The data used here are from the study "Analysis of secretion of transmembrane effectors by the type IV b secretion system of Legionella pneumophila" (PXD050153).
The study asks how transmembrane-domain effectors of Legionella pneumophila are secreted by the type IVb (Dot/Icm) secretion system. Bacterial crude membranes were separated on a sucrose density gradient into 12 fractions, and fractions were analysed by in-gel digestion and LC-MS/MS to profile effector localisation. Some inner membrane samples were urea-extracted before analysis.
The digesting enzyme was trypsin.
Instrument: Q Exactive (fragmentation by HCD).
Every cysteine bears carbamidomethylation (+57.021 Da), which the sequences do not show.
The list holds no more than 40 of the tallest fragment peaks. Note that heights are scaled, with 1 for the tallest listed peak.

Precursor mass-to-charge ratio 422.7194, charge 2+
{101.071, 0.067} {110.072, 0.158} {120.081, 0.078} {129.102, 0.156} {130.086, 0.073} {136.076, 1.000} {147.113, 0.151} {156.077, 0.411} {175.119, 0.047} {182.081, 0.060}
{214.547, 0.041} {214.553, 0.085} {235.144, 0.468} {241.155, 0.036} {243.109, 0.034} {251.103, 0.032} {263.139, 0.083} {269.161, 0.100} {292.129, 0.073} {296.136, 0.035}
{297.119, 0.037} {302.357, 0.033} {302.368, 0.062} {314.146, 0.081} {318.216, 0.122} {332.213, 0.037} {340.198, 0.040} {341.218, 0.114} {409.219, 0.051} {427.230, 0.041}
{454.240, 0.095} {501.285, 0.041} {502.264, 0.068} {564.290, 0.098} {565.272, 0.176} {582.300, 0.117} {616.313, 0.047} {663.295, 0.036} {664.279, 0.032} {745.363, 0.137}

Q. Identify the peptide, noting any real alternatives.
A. VYQNALH
Certainty: 99%
Not ruled out: none

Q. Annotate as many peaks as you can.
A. {"101.071": "immonium Q", "110.072": "immonium H", "136.076": "immonium Y", "156.077": "y1", "235.144": "a2", "243.109": "int(QN)", "263.139": "b2", "269.161": "y2", "292.129": "int(YQ)", "314.146": "int(QNA)", "340.198": "y3", "427.230": "int(QNAL)", "454.240": "y4", "565.272": "y5-NH3", "582.300": "y5", "745.363": "y6"}

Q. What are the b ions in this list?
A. b2.

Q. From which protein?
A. Efflux RND transporter permease subunit (O6C86_09750, A0AAP3HE87), residues 512 to 518; the same sequence is also encoded elsewhere (other genes: 4).

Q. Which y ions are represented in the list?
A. y1, y2, y3, y4, y5 and y6.